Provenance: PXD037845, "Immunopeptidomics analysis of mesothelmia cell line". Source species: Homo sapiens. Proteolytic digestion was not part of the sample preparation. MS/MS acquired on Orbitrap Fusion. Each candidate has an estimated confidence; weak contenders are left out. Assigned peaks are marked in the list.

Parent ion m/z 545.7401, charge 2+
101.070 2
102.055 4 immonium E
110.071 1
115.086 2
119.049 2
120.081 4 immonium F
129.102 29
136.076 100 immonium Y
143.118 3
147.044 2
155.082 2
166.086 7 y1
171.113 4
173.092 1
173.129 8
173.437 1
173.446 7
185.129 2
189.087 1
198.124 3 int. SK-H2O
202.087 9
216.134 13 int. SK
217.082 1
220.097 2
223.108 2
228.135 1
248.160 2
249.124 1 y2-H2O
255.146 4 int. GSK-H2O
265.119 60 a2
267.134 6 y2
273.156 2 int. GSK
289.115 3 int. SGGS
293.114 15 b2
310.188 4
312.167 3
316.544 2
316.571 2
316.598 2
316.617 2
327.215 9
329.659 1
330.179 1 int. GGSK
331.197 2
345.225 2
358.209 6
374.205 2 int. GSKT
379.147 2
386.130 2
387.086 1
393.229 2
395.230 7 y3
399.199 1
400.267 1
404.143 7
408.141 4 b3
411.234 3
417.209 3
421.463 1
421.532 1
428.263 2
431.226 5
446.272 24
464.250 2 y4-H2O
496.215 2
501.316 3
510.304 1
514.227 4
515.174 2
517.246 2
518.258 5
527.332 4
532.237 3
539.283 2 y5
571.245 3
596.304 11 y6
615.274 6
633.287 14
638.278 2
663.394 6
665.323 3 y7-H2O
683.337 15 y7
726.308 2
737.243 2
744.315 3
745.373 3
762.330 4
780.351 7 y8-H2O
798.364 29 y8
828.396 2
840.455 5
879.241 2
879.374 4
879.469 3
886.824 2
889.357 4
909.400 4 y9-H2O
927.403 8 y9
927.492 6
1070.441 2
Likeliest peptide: YEDSGGSKTF
Probability correct: 99%
Calculated mass: 1089.4615 Da | Error: +3.8 ppm | Neutral mass: 1089.466 Da | Residues the ladder does not order: G6-S7